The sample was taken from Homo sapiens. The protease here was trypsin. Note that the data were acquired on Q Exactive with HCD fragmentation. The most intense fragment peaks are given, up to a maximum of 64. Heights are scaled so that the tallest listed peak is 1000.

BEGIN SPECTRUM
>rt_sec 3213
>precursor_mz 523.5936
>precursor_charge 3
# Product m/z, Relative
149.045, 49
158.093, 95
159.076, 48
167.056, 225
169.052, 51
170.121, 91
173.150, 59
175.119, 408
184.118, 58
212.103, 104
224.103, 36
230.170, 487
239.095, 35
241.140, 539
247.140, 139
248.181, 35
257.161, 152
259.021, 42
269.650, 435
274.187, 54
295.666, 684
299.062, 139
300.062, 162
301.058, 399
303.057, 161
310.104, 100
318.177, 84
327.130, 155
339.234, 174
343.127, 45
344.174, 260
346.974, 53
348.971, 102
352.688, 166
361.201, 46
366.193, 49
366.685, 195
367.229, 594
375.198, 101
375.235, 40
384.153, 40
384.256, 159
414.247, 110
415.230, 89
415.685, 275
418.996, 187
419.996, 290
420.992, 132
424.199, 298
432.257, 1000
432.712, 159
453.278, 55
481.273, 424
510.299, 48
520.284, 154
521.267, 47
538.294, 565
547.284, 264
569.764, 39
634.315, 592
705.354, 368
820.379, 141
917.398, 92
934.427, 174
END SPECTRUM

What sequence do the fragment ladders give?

Precursor m/z 523.5936, charge 3+, neutral mass 1567.759 Da.

From a start of water plus a proton (19.018), the y ions read from the C-terminal end:
y1 175.119: +156.101 = R
y2 274.187: +99.068 = V
y3 375.235: +101.048 = T
y4 432.257: +57.022 = G
y5 547.284: +115.027 = D
y6 634.315: +87.031 = S
y7 705.354: +71.039 = A
y8 820.379: +115.025 = D
y9 934.427: +114.048 = N
How far from the last y ion to MH+? 634.34 = an open gap

Reading the b ions from the N-terminus, with a proton (1.007) as the start:
b1 367.229: +366.222 = H with the terminal +229.16
b2 481.273: +114.044 = N
b3 538.294: +57.021 = G

Between the cleavages of b 538.294 and y 934.427, by the precursor mass: 97.05 = P

We match the spectrum to (+229.16)-HNGPNDASDGTVR, calculated mass 1567.754 Da.

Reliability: confident, 99%
Interpreted peaks: y1-NH3 158.093, int. AS 159.076, y1 175.119, b1++ 184.118, int. PN 212.103, intact tag 230.170, b2++ 241.140, y2-NH3 257.161, b3++ 269.650, y2 274.187, b4++ 318.177, int. PND 327.130, a1 339.234, y7-H2O++ 344.174, b5-H2O++ 366.193, b5-NH3++ 366.685, b1 367.229, b5++ 375.198, y3 375.235, int. GPND 384.153, y4-H2O 414.247, y4-NH3 415.230, b6-NH3++ 424.199, y4 432.257, b6++ 432.712, a2 453.278, b2 481.273, a3 510.299, b3-H2O 520.284, b3-NH3 521.267, b3 538.294, y5 547.284, y6 634.315, y7 705.354, y8 820.379, y9-NH3 917.398, y9 934.427